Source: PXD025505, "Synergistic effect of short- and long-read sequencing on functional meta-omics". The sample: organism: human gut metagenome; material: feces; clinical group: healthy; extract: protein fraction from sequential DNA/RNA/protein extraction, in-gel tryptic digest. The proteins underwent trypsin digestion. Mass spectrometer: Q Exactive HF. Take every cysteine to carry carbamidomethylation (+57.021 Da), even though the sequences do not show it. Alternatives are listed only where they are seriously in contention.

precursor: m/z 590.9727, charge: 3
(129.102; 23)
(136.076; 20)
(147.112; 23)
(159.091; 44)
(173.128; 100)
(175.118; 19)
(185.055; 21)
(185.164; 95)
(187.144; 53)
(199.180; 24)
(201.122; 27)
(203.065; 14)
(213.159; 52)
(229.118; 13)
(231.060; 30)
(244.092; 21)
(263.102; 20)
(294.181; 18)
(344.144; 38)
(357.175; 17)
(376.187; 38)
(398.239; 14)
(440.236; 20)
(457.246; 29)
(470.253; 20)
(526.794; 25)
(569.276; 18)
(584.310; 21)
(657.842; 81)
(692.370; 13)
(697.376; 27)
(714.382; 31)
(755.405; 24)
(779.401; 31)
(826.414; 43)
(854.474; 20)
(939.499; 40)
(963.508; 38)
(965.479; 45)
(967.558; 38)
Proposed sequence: DDLIFDIIEKEHQR
Reliability: high, 99%
Runners-up: none
Modified residues: none; Calculated monoisotopic mass: 1769.8948 Da; Precursor error: +0.8 ppm; Explained intensity: 36%; Bonds covered: 11 of 13; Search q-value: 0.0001
Interpreted peaks:
m/z 175.118: y1
m/z 203.065: a2
m/z 231.060: b2
m/z 344.144: b3
m/z 376.187: int. IFD
m/z 440.236: y3
m/z 470.253: y7²⁺
m/z 526.794: y8²⁺
m/z 569.276: y4
m/z 584.310: y9²⁺
m/z 657.842: y10²⁺
m/z 697.376: y5
m/z 714.382: y11²⁺
m/z 826.414: y6
m/z 939.499: y7